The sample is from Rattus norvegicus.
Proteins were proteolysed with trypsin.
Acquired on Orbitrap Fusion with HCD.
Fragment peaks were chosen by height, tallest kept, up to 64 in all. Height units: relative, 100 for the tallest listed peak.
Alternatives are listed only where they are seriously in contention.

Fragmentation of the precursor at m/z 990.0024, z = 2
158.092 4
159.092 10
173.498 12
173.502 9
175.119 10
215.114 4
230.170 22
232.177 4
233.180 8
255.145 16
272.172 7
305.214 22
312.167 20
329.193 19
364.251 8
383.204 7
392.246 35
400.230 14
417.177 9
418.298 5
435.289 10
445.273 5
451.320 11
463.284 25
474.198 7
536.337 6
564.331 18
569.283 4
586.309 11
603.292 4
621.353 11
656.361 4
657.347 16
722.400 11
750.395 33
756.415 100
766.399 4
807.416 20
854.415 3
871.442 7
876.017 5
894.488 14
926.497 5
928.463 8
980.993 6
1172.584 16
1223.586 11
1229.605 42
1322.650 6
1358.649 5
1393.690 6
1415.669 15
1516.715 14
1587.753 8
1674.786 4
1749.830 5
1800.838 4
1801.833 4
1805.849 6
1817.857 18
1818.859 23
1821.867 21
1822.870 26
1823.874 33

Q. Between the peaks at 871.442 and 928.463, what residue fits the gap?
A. Peak-to-peak difference 57.021; matches glycine (G), residue mass 57.021.

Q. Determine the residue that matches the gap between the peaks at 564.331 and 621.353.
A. Subtraction gives 57.022, which matches the residue mass of glycine (G) (57.021).

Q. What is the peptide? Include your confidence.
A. [+304.2071]-SATGEGPFGDVAWAGPR, confident

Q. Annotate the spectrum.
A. y7 756.42 | y12 1229.61 | b1 392.25 | b5 750.40 | b2 463.28 | whole tag 305.21 | b6 807.42 | y3-NH3 312.17 | y3 329.19 | b3 564.33 | y2-NH3 255.15 | y6 657.35 | y11 1172.58 | y14 1415.67 | y4 400.23 | y15 1516.72 | y5 586.31 | b10 1223.59 | b4 621.35 | a5 722.40 | a2 435.29 | y1 175.12 | W immonium 159.09 | int PFGD 417.18 | a1 364.25 | y9 928.46 | y16 1587.75 | y4-NH3 383.20 | y8 871.44 | y2 272.17 | b11 1322.65 | p-H2O++ 980.99 | a3 536.34 | b12 1393.69 | y13 1358.65 | b2-H2O 445.27 | y5-NH3 569.28 | y1-NH3 158.09 | y8-NH3 854.42